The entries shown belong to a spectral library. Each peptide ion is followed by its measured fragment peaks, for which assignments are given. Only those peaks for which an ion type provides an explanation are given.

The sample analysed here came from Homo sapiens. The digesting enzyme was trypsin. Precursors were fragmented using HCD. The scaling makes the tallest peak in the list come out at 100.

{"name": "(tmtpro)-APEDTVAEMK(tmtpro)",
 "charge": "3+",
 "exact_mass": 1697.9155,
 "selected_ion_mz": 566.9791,
 "mz": [376.252, 451.320, 717.373, 818.420, 582.361, 800.410, 602.347, 783.442, 782.440, 711.402, 201.087, 305.215, 173.092, 348.257, 342.130, 693.387, 918.492, 917.490, 171.113, 227.102],
 "ab": [100, 95, 62, 56, 56, 47, 34, 23, 23, 22, 20, 17, 12, 11, 11, 6, 5, 5, 5, 5],
 "annotation": ["b1", "y1", "b4", "b5", "y2", "b5-H2O", "b3", "y4 isotope", "y4", "y3", "int AE", "cleaved tag", "int AE-CO", "a1", "int PED", "y3-H2O", "b6 isotope", "b6", "int VA", "int PE"]}
Est. probability: 99%

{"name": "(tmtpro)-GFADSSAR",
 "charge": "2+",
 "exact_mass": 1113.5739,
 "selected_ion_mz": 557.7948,
 "mz": [420.220, 175.119, 695.369, 158.092, 229.130, 509.305, 580.342, 869.431, 851.424, 782.400, 246.156, 112.087, 402.210, 535.248, 362.237, 333.189, 316.162, 403.193, 764.394, 518.220, 606.282, 120.081, 841.440, 753.347, 305.214, 159.076, 481.313, 187.071, 157.108, 548.790, 334.140],
 "ab": [100, 48, 30, 15, 11, 10, 9, 7, 7, 7, 7, 6, 6, 6, 6, 5, 5, 5, 4, 4, 4, 4, 3, 3, 3, 3, 3, 2, 2, 2, 2],
 "annotation": ["y4", "y1", "b4", "y1-NH3", "y2-NH3", "b2", "b3", "b6", "b6-H2O", "b5", "y2", "imm. R-NH3", "y4-H2O", "y5", "b1", "y3", "y3-NH3", "y4-NH3", "b5-H2O", "y5-NH3", "y6", "imm. F", "a6", "y7", "cleaved tag", "int SA", "a2", "int AD", "y1-H2O", "precursor-H2O^2", "int FAD"]}
Est. probability: 99%

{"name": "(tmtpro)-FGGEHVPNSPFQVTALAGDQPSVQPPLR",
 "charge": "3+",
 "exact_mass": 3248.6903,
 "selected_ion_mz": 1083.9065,
 "mz": [832.427, 931.496, 1021.577, 695.369, 482.308, 1193.624, 1264.661, 893.524, 416.718, 903.501, 1550.832, 110.071, 804.432, 1549.829, 801.405, 373.187, 1377.746, 465.281, 299.135, 1449.785, 892.958, 1448.783, 892.458, 671.313, 466.251, 851.439, 1004.553, 1649.902, 850.939, 212.103, 610.366, 737.877, 615.315, 175.119, 1136.604, 737.379, 1648.899, 937.483, 543.254, 928.477, 452.284, 281.124, 606.310, 1229.624, 1142.590, 667.373, 245.128, 472.256, 936.980, 566.328, 796.468, 927.976, 217.133, 1211.614],
 "ab": [100, 86, 45, 42, 35, 34, 34, 31, 31, 27, 25, 23, 23, 23, 22, 20, 18, 17, 17, 16, 15, 14, 12, 11, 11, 11, 10, 10, 9, 9, 8, 8, 8, 7, 7, 7, 7, 7, 7, 7, 6, 6, 6, 6, 6, 5, 5, 5, 5, 5, 5, 4, 4, 4],
 "annotation": ["b5", "b6", "y9", "b4", "y4", "y11", "y12", "y8", "b5^2", "a6", "y15 isotope", "imm. H", "a5", "y15", "b12^2", "int PFQ", "y13", "y4-NH3", "int PNS", "y14 isotope", "b14-H2O^2 isotope", "y14", "b14-H2O^2", "int PNSPFQ", "b6^2", "b13^2 isotope", "y9-NH3", "y16 isotope", "b13^2", "int PN", "y5", "b11^2 isotope", "b9^2", "y1", "y10", "b11^2", "y16", "b15^2 isotope", "int PNSPF", "b15-NH3^2", "b1", "int PNS-H2O", "b9-H2O^2", "b9", "b8", "a4", "int PF", "int PFQV", "b15^2", "b3", "y7", "b15-H2O^2", "int PF-CO", "b9-H2O"]}
Est. probability: 99%

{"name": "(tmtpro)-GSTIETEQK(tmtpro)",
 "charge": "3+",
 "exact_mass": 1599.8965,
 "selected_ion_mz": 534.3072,
 "mz": [550.316, 451.321, 663.400, 792.442, 579.379, 532.306, 562.353, 635.405, 203.102, 449.269, 213.087, 708.422, 522.322, 231.097, 305.216, 281.679, 875.479, 809.469, 645.390, 561.368, 690.411, 764.447, 362.237, 893.489, 431.259, 226.164, 243.134, 938.508, 920.502, 421.273, 290.194, 346.202],
 "ab": [100, 62, 53, 38, 37, 28, 28, 17, 13, 13, 13, 12, 12, 10, 10, 10, 10, 9, 9, 7, 6, 6, 6, 5, 4, 3, 2, 2, 2, 2, 2, 2],
 "annotation": ["b3", "y1", "b4", "b5", "y2", "b3-H2O", "y2-NH3", "a4", "int ET-CO", "b2", "int ET-H2O", "y3", "a3", "int ET", "cleaved tag", "y2-NH3^2", "b6-H2O", "y4", "b4-H2O", "y2-H2O", "y3-H2O", "a5", "b1", "b6", "b2-H2O", "y1^2", "int IE", "y5", "y5-H2O", "a2", "y2^2", "y3-NH3^2"]}
Est. probability: 99%